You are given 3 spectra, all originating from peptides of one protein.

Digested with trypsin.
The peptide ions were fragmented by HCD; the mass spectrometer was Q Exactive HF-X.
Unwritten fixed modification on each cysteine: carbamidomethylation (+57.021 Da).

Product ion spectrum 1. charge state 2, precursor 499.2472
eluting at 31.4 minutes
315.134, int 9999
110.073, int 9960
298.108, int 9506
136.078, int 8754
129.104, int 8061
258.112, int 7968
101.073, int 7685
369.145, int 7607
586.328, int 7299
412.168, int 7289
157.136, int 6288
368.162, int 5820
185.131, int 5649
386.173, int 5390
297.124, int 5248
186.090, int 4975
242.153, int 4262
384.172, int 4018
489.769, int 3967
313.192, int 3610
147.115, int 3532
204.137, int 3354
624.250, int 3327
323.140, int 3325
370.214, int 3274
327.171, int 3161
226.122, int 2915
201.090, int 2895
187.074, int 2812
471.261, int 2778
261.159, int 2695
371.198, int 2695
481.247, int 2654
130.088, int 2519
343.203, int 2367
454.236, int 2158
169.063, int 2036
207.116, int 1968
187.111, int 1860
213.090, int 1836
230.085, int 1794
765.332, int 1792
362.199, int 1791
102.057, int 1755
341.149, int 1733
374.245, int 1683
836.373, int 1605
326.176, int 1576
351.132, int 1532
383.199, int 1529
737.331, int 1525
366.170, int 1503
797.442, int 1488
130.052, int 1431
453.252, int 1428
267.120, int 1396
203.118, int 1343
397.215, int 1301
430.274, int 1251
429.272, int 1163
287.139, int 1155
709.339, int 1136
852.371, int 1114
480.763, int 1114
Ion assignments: [(147.115, "y1"), (261.159, "y2"), (374.245, "y3"), (586.328, "y5"), (362.199, "y6++"), (412.168, "b3"), (624.250, "b5"), (737.331, "b6"), (129.104, "y1-H2O"), (130.088, "y1-NH3"), (471.261, "y4-H2O"), (384.172, "a3"), (709.339, "a6"), (326.176, "PDI internal"), (101.073, "immonium Q"), (110.073, "immonium H"), (136.078, "immonium Y")]
Call: [-17.0265]-QYHPDINK
P(correct): 0.99

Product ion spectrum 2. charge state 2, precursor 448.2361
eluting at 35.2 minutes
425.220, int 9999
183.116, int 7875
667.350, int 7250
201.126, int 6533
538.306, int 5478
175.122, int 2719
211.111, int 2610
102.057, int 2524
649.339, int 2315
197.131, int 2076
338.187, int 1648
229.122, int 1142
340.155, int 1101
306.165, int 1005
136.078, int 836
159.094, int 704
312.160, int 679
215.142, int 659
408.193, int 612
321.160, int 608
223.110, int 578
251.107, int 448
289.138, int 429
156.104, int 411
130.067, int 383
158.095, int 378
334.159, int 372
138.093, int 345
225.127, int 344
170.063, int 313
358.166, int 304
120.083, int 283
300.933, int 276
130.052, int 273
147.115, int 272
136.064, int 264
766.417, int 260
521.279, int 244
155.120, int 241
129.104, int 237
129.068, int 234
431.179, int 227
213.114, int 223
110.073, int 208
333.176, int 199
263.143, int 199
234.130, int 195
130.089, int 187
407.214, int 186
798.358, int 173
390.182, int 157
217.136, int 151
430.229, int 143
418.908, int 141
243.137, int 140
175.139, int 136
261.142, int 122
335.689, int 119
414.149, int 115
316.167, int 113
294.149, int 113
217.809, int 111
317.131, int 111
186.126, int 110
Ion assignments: [(175.122, "y1"), (338.187, "y2"), (425.220, "y3"), (538.306, "y4"), (667.350, "y5"), (766.417, "y6"), (229.122, "b2"), (358.166, "b3"), (158.095, "y1-NH3"), (321.160, "y2-NH3"), (408.193, "y3-NH3"), (521.279, "y4-NH3"), (261.142, "y4-NH3++"), (649.339, "y5-H2O"), (211.111, "b2-H2O"), (340.155, "b3-H2O"), (102.057, "a1"), (201.126, "a2"), (215.142, "EI-CO internal"), (223.110, "SY-CO internal"), (225.127, "EI-H2O internal"), (243.137, "EI internal"), (251.107, "SY internal"), (136.078, "immonium Y")]
Call: EVEISYR
P(correct): 0.99

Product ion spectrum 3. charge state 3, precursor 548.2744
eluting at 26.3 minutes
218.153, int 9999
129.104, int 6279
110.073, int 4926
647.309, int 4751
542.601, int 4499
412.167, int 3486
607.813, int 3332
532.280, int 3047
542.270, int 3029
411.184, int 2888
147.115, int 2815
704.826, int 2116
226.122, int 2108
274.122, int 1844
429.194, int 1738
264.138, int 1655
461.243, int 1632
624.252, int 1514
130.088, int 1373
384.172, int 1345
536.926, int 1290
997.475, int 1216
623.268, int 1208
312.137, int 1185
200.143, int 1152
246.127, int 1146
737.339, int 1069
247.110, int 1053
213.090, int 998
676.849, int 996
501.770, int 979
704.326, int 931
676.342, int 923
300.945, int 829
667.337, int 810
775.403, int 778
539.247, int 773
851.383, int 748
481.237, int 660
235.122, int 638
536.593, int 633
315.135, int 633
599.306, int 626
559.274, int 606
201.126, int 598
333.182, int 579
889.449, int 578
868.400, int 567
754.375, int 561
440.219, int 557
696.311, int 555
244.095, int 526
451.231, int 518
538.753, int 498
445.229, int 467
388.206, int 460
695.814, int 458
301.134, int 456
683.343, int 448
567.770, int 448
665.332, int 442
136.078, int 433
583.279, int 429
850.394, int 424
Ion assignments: [(147.115, "y1"), (218.153, "y2"), (333.182, "y3"), (461.243, "y5"), (532.280, "y6"), (647.309, "y7"), (775.403, "y8"), (388.206, "y8++"), (889.449, "y9"), (445.229, "y9++"), (501.770, "y10++"), (607.813, "y12++"), (676.342, "y13++"), (451.231, "y13+++"), (429.194, "b3"), (868.400, "b7"), (129.104, "y1-H2O"), (130.088, "y1-NH3"), (200.143, "y2-H2O"), (201.126, "y2-NH3"), (667.337, "y13-H2O++"), (274.122, "b2-H2O"), (411.184, "b3-H2O"), (412.167, "b3-NH3"), (623.268, "b5-H2O"), (624.252, "b5-NH3"), (312.137, "b5-H2O++"), (737.339, "b6-NH3"), (850.394, "b7-H2O"), (851.383, "b7-NH3"), (583.279, "b10-NH3++"), (704.326, "b13-H2O++"), (704.826, "b13-NH3++"), (264.138, "a2"), (542.270, "precursor-H2O+++"), (542.601, "precursor-NH3+++"), (213.090, "PD internal"), (235.122, "HP internal"), (244.095, "DAG internal"), (301.134, "YH internal"), (315.135, "DAGA internal"), (440.219, "PDIN internal"), (683.343, "PDINKD internal"), (110.073, "immonium H"), (136.078, "immonium Y"), (676.849, "y13++ M+1")]
Call: QYHPDINKDAGADAK
P(correct): 0.99

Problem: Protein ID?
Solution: Chaperone protein DnaJ (dnaJ, A0A1D2LEQ7, Brochothrix thermosphacta).

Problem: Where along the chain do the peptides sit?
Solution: QYHPDINK (31-38), QYHPDINKDAGADAK (31-45), EVEISYR (135-141).

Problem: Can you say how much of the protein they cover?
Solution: The peptides include 22 of the 315 residues of the protein (7%).